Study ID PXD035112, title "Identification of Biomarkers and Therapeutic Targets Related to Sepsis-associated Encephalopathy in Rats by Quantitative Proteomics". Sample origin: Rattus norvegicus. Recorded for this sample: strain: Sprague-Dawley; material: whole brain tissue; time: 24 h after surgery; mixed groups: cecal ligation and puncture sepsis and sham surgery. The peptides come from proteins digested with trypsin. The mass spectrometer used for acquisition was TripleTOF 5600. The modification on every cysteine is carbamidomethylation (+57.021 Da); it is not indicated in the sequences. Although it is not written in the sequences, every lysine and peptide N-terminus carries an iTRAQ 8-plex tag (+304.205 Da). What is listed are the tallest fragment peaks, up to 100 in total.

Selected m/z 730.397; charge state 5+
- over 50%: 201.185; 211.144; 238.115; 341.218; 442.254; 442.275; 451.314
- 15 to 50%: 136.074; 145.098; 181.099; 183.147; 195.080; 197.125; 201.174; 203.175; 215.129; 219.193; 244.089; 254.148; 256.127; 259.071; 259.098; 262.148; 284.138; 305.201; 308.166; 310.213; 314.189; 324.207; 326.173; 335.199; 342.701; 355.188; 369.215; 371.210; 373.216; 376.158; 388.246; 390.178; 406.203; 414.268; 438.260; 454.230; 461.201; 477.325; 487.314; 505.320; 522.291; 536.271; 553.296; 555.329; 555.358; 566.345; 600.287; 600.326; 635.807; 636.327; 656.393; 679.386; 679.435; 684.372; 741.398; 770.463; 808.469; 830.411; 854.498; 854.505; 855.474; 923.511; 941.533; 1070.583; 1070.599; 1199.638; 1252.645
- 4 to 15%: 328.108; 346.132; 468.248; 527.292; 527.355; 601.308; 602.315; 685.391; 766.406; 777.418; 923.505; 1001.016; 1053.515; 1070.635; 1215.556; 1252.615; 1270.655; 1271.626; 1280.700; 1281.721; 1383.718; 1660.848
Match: HLEGLSEEAIM(+15.99)ELNLPTGIPIVYELDK [high]
Modifications: oxidation on M11; Formula: C150[13C]14H267N37[15N]2O51S; Calculated monoisotopic mass: 3646.9629 Da; Protein: Phosphoglycerate mutase 1 (Pgam1, P25113); Residues: 196-222; Residues the ladder does not order: M11-E12, L13-I21, V22-Y23
Fragment annotation: y(1) 451.314, y(2) 566.345, y(3) 679.435, y(4) 808.469, y(6) 1070.599, b(1) 442.275, b(2) 555.358, b(3)++ 342.701, b(4)++ 371.210, b(5) 854.505, b(6) 941.533, b(7) 1070.583, b(8) 1199.638, b(9) 1270.655, b(10) 1383.718, b(12)++ 830.411, y(6)-NH3++ 527.292, b(6)-H2O 923.511, b(9)-H2O 1252.645, b(21)-H2O++ 1280.700, a(2) 527.355, a(3) 656.393, internal PTG 256.127, internal PIV 310.213, internal LNL 341.218, internal LPTG 369.215, internal EAIM(+15.99) 461.201, internal PIVYE 602.315, imm. Y 136.074